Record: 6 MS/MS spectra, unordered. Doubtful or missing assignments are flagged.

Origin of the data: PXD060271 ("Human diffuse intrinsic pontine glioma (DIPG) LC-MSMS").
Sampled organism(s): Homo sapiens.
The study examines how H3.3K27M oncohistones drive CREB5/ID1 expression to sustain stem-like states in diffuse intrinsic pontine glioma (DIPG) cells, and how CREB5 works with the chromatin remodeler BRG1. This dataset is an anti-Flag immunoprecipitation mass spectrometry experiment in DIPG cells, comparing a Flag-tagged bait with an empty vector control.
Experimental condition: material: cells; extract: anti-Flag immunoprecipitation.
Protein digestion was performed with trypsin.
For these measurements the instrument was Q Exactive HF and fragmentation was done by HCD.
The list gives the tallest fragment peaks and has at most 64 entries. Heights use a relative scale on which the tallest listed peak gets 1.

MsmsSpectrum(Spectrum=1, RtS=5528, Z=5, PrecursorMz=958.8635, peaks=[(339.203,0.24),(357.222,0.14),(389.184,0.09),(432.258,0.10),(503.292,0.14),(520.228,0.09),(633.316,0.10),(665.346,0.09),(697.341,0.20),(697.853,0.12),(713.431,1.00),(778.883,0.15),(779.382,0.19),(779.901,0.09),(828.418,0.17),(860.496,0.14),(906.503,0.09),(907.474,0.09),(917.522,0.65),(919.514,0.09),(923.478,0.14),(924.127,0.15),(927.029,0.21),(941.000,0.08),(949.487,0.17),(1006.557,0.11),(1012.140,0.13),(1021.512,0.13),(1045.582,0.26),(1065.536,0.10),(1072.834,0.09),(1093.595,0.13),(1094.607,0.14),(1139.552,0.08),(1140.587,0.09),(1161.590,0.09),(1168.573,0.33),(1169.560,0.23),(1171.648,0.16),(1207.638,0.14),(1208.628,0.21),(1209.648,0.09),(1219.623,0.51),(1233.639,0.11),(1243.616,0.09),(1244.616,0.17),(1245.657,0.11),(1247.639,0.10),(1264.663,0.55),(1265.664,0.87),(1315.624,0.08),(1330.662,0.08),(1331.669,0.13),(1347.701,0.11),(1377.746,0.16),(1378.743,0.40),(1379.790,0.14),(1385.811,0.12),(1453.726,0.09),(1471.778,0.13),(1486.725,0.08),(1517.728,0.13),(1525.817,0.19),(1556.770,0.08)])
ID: no confident match
Observed mass: 4789.281 Da

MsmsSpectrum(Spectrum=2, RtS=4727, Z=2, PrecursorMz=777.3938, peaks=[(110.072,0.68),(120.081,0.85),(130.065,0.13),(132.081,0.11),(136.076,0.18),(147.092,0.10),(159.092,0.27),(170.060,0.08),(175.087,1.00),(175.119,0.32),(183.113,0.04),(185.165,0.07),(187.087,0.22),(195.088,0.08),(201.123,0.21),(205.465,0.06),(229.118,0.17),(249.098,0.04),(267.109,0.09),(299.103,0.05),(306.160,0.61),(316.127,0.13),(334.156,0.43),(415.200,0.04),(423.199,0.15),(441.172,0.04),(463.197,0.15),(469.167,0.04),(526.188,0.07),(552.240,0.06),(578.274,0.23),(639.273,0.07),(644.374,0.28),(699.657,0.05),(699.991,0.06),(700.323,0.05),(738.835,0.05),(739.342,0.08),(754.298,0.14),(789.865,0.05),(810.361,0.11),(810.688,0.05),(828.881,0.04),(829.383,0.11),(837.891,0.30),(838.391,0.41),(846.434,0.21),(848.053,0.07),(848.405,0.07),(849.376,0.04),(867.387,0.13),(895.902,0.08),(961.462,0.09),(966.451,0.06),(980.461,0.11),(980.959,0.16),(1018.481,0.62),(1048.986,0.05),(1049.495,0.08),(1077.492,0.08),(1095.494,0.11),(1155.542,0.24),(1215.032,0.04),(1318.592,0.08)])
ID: no peptide assigned
Observed mass: 1552.773 Da

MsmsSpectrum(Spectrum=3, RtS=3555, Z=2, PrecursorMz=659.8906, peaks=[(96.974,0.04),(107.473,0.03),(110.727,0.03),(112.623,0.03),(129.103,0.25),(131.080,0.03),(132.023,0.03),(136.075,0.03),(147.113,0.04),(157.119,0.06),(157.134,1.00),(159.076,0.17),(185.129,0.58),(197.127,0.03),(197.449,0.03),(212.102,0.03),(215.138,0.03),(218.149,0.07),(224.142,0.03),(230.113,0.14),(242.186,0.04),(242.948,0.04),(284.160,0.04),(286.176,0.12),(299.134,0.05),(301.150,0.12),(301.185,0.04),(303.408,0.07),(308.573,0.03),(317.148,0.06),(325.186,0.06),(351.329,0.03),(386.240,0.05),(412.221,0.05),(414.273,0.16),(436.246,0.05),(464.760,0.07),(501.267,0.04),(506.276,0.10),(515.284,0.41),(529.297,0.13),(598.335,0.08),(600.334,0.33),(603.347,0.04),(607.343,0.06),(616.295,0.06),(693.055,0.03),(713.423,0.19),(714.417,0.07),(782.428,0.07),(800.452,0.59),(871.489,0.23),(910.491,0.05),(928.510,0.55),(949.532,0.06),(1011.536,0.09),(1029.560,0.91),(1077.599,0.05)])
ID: no reliable match
Observed mass: 1317.767 Da

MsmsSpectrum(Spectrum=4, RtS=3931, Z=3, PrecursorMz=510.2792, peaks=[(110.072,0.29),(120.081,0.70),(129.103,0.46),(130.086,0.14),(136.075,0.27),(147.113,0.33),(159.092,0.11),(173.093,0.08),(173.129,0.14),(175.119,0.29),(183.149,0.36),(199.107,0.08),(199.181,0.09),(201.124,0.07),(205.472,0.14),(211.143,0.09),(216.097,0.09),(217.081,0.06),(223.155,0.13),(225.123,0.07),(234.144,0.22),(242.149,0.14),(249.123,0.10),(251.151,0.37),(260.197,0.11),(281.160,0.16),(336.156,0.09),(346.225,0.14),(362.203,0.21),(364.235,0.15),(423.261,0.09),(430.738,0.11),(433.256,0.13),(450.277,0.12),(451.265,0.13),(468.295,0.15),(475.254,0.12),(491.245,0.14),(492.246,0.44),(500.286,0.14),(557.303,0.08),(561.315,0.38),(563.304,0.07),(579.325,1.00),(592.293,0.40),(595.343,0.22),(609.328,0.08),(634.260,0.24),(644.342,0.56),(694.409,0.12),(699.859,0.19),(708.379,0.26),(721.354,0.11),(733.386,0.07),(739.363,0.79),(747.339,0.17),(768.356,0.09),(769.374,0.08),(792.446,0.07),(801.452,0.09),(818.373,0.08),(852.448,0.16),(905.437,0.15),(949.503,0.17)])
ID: unknown
Observed mass: 1527.816 Da

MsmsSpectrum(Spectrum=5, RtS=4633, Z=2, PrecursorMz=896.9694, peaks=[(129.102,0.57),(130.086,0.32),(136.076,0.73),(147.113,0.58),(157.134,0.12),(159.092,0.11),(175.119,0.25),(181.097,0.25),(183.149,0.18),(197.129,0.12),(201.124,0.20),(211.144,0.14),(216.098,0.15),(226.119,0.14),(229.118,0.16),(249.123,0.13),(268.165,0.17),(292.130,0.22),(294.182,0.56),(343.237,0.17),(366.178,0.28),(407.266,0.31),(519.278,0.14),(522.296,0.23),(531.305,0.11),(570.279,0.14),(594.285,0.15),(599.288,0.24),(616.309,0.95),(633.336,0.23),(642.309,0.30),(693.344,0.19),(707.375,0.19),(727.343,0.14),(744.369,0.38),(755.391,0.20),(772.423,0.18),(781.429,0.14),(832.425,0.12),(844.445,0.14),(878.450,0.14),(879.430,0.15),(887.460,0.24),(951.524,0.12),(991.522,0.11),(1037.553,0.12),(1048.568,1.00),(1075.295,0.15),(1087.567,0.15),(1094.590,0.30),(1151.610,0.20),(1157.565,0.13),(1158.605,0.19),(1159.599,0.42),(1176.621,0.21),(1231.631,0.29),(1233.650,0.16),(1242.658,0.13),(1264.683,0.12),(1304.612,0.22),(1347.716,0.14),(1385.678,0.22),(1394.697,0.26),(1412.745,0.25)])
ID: VVSIYGSSIDVELQQR
How sure: low
Observed mass: 1791.924 Da
Fragment ions: imm. Y = 136.08 | y1 = 175.12 | b3-H2O = 268.17 | y11^2+ = 616.31 | y6-NH3 = 755.39 | y6 = 772.42 | y7 = 887.46 | y9 = 1087.57 | y10-NH3 = 1157.57 | y11 = 1231.63 | y12 = 1394.70

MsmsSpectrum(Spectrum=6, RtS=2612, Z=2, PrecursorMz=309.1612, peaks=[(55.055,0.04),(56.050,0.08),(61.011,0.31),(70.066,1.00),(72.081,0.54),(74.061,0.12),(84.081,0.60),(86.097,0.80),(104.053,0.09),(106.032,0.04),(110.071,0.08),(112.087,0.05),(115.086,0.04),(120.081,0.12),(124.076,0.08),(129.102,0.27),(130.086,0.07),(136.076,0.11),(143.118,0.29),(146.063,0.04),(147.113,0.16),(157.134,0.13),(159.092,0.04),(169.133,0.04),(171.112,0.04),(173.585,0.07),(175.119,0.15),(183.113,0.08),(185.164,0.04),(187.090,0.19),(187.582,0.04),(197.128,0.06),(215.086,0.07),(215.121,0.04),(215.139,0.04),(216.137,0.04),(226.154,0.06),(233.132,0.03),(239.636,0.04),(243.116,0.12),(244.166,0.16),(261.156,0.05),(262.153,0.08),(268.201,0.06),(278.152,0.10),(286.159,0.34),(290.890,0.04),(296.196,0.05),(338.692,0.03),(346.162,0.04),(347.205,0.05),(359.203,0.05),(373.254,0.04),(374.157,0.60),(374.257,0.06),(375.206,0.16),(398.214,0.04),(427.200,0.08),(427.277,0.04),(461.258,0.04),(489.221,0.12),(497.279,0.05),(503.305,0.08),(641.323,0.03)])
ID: unidentified
Observed mass: 616.308 Da